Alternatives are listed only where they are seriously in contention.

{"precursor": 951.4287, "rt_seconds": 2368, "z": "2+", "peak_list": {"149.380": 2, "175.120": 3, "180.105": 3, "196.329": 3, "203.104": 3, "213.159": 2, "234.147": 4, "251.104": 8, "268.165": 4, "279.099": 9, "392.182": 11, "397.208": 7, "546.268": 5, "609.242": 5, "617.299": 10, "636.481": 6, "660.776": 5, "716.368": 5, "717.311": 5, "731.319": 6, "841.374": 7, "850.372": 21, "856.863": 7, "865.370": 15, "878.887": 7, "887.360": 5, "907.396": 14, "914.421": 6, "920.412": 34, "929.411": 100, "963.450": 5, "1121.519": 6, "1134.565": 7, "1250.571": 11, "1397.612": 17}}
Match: DYLLM(ox)EEEFVANQER - near certain, 99%
PTMs: oxidation on M5
Calculated mass: 1900.8513 Da
Matched intensity: 23%
Observed mass: 1900.843 Da
Residues the ladder does not order: D1-Y2, E7-F9, N12-E14
Matched peaks:
  175.12 y1+
  251.10 a2+
  279.10 b2+
  392.18 b3+
  546.27 y4+
  617.30 y5+
  716.37 y6+
  1121.52 y9+
  1250.57 y10+
  1397.61 y11+

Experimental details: Species: Arabidopsis thaliana. Proteins were digested with trypsin.